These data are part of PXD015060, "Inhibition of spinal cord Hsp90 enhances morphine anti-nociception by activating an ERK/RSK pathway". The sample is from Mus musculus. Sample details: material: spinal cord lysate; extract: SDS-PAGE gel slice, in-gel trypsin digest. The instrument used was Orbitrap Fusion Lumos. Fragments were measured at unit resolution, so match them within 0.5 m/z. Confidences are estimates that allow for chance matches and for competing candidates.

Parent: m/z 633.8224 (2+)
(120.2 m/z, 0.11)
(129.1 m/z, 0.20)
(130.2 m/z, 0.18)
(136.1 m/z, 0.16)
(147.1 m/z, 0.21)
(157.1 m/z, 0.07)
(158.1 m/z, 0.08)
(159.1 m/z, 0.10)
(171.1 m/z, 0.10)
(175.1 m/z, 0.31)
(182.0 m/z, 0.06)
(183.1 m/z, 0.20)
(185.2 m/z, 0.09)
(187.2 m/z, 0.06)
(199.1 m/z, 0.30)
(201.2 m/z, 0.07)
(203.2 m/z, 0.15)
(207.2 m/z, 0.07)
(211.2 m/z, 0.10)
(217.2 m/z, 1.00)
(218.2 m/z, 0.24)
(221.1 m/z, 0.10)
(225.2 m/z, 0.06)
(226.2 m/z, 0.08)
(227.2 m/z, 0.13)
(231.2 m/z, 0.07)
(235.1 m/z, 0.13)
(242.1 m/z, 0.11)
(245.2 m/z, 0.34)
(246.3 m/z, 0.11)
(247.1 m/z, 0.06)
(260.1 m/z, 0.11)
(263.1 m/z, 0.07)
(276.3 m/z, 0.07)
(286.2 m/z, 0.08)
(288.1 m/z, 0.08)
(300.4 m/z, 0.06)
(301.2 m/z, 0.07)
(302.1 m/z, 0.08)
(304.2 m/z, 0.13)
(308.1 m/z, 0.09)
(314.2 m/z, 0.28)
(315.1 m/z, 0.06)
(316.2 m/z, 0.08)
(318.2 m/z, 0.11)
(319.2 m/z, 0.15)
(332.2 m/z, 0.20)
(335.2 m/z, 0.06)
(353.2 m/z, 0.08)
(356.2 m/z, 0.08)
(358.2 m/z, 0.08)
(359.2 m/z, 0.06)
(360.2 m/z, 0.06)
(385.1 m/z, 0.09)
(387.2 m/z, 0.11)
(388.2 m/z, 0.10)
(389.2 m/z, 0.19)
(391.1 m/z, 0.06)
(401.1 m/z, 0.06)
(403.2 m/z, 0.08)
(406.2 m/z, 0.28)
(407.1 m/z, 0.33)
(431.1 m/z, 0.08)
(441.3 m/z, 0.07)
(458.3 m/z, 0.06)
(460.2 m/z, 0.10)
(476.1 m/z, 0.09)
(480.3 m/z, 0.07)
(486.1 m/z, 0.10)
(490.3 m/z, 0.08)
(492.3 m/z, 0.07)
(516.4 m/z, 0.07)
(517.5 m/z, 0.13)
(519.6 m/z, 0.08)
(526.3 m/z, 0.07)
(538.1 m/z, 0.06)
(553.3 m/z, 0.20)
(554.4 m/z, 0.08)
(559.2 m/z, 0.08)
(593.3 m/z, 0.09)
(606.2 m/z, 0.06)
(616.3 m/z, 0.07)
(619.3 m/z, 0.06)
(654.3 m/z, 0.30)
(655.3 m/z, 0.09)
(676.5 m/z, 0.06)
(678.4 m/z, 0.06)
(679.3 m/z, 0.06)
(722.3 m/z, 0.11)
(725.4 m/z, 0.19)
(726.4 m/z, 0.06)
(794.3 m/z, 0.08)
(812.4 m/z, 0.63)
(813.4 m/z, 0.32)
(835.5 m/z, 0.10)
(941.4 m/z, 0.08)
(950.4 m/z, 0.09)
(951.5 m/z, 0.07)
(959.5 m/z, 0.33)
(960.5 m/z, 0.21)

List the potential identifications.
[Gln->pyro-Glu]-QVPFSATFSTAK
Posterior probability: 99%

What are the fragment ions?
y(1)-H2O 129.1
y(1) 147.1
a(2) 183.1
y(2)-NH3 201.2
b(2) 211.2
y(2) 218.2
y(3)-H2O 301.2
b(3) 308.1
y(3) 319.2
y(4)-NH3 389.2
y(4) 406.2
y(8)++ 407.1
y(9)++ 480.3
y(5) 553.3
y(5) isotope 554.4
y(6) 654.3
y(6) isotope 655.3
y(7) 725.4
y(7) isotope 726.4
y(8) 812.4
y(8) isotope 813.4
y(9)-H2O 941.4
y(9) 959.5
y(9) isotope 960.5

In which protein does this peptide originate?
Synergin gamma (Synrg, Q5SV85), residues 624 to 635.

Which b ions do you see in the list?
b2 and b3.